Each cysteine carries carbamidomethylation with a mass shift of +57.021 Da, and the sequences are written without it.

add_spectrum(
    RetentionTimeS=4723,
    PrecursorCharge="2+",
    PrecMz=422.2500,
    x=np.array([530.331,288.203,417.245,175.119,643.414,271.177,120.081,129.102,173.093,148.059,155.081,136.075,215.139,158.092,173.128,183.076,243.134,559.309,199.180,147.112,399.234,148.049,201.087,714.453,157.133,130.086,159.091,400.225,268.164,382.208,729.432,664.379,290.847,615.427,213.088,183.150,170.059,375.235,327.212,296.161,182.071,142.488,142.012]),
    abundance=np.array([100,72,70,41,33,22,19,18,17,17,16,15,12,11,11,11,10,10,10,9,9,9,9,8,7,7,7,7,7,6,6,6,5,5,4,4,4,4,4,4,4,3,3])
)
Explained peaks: y1 +R 175.119, y2 +L 288.203, y3 +E 417.245, y4 +I 530.331, y5 +I 643.414, y6 +A 714.453, b2 +EA 201.087, y1-NH3 158.092, y2-NH3 271.177, y3-H2O 399.234, b2-H2O 183.076, b3-H2O 296.161, a2 173.093, int. IE-CO 215.139, int. IE 243.134
Match: EAIIELR, probability 99%
Modifications: none; Elemental formula: C37H66N10O12; Theoretical neutral mass: 842.4862 Da; Error: -0.9 ppm; Bonds covered: 6 of 6; Protein match: RalA-binding protein 1 (RALBP1, Q15311); Organism: Homo sapiens; Measured neutral mass: 842.485 Da

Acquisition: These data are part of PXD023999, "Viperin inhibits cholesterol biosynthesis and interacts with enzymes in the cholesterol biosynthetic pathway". Organism: Homo sapiens. Sample details: strain: HEK293T; material: cells; genotype: 3x-FLAG-viperin overexpression; treatment: anti-FLAG pull-down; extract: anti-FLAG immunoprecipitation. Proteins were cut into peptides with trypsin. MS instrument: Orbitrap Fusion | fragmentation: HCD.